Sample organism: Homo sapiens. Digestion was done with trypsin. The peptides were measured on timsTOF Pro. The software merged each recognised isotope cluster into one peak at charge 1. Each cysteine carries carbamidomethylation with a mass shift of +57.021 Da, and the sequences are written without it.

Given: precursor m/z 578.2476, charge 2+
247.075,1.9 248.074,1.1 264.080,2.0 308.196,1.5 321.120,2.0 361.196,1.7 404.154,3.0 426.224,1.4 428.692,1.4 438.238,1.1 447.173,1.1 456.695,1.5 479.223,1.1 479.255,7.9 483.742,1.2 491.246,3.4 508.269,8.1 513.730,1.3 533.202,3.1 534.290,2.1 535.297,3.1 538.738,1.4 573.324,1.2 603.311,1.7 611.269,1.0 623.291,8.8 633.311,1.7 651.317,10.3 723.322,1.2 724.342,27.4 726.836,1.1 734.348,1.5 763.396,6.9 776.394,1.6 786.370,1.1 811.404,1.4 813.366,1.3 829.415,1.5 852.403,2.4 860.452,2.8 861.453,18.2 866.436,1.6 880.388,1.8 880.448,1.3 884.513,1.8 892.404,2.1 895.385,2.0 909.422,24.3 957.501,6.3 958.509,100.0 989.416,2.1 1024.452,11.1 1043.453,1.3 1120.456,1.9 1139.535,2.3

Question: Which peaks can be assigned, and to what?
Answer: 361.196 -> y2 +WR, 508.269 -> y3 +F, 623.291 -> y4 +D, 724.342 -> y5 +T, 852.403 -> y6 +Q, 909.422 -> y7 +G, 1024.452 -> y8 +D, 247.075 -> b2 +MD, 533.202 -> b5 +GQT, 491.246 -> y3-NH3, 892.404 -> y7-NH3

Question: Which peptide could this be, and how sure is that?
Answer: MDGQTDFWR
Probability correct: 99%

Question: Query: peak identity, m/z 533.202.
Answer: m/z 533.202 is due to b5, that is, the first 5 residues (MDGQT), charge 1+.